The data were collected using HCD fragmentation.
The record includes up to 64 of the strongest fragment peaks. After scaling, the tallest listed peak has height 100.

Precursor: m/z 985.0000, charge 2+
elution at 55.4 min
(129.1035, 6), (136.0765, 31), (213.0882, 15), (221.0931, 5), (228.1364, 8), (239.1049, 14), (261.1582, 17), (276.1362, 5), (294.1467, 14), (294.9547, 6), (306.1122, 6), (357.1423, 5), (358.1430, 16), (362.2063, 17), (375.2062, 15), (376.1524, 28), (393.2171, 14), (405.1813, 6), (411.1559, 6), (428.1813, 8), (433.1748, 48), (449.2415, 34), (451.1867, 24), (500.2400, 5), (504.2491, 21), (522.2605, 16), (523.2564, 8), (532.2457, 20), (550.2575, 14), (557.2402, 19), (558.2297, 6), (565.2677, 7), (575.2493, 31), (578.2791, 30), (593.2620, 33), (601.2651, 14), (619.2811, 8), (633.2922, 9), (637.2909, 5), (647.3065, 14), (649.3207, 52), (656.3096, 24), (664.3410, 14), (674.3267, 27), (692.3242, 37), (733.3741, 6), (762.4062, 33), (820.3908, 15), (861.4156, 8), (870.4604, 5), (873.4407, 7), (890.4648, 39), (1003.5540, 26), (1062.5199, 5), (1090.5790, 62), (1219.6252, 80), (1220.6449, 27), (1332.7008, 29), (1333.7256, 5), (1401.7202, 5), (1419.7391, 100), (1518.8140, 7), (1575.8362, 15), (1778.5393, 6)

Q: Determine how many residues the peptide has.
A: Peptide length = 19 residues.

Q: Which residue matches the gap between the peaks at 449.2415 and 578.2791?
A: The residue mass of glutamate (E) is 129.0426, which matches the gap of 129.0376.

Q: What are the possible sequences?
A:
* ETYGVSLESLQLAESTGGK (confidence 99%)

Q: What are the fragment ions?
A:
ion	m/z
y1-H2O	129.1035
imm. Y	136.0765
b2-H2O	213.0882
YG internal	221.0931
y3	261.1582
y4	362.2063
b3-H2O	376.1524
b4-H2O	433.1748
y5	449.2415
b4	451.1867
a5	522.2605
b5-H2O	532.2457
b5	550.2575
y6	578.2791
b6-H2O	619.2811
b6	637.2909
y7	649.3207
y8	762.4062
y9-NH3	873.4407
y9	890.4648
y10	1003.5540
y11	1090.5790
y12	1219.6252
y13	1332.7008
y14	1419.7391
y15	1518.8140
y16	1575.8362

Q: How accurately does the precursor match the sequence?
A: The m/z should be 984.9917 in theory, so the error is +8.5 ppm.

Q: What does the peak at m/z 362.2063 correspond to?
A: Peak m/z 362.2063 -> y4: the last 4 residues (TGGK), charge 1+.